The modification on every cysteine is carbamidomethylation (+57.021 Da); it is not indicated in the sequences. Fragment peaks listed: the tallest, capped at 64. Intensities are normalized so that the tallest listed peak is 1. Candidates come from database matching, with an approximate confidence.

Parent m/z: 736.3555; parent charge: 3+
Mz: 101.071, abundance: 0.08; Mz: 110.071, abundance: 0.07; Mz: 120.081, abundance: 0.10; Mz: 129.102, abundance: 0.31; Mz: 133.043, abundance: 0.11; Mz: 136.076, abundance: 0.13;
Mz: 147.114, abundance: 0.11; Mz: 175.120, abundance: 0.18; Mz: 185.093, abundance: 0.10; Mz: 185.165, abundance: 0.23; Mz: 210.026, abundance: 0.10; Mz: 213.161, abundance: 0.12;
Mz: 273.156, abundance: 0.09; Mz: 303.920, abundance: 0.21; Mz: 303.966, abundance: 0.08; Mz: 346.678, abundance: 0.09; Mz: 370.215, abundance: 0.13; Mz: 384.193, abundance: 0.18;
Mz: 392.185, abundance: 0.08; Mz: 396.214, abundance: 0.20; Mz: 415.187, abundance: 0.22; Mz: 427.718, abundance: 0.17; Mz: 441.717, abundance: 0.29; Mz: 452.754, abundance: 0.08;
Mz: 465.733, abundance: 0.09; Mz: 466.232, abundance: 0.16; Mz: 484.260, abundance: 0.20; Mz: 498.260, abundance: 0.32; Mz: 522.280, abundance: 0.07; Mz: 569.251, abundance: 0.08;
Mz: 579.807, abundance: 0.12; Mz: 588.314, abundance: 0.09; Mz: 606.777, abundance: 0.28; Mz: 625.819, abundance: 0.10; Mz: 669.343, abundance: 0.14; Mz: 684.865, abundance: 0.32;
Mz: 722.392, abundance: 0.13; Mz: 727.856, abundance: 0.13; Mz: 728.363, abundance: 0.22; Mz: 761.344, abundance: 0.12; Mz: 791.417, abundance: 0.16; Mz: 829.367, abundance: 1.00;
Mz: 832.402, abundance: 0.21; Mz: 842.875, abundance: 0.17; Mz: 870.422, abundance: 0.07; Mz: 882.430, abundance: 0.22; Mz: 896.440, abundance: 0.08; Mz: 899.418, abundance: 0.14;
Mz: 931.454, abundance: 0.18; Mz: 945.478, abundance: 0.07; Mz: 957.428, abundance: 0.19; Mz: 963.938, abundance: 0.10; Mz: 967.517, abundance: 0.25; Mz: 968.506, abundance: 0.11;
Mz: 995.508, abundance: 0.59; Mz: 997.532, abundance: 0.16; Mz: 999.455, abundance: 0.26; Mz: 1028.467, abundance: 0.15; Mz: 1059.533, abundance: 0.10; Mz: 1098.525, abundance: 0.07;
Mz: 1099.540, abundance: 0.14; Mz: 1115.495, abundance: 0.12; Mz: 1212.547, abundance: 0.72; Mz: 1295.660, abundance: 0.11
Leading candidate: VPRPGSQCLPSAQPYCFSR [0.99]
Mods: only the fixed ones
Chemical formula: C95H147N29O28S2
Monoisotopic mass: 2206.0412 Da
Precursor mass error: +1.6 ppm
Matched intensity: 47%
Precursor neutral mass: 2206.045 Da
What each peak is: 101.071 is immonium Q, 120.081 is immonium F, 133.043 is immonium C(cam), 136.076 is immonium Y, 175.120 is y1, 185.093 is int(PS), 415.187 is y6²⁺, 441.717 is b8²⁺, 498.260 is b9²⁺, 569.251 is y4, 606.777 is y10²⁺, 625.819 is b12²⁺, 722.392 is b7, 829.367 is y6, 882.430 is b8, 957.428 is y7, 967.517 is a9, 995.508 is b9, 1028.467 is y8, 1115.495 is y9, 1212.547 is y10

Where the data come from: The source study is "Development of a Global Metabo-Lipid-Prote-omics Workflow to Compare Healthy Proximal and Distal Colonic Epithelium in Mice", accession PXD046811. Material from Mus musculus was analysed. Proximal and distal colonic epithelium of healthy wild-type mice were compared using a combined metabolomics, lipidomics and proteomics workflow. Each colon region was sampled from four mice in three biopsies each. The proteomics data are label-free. Recorded for this sample: genotype: wild type; health: healthy. Digestion enzyme: trypsin. These are HCD spectra acquired on Q Exactive HF-X.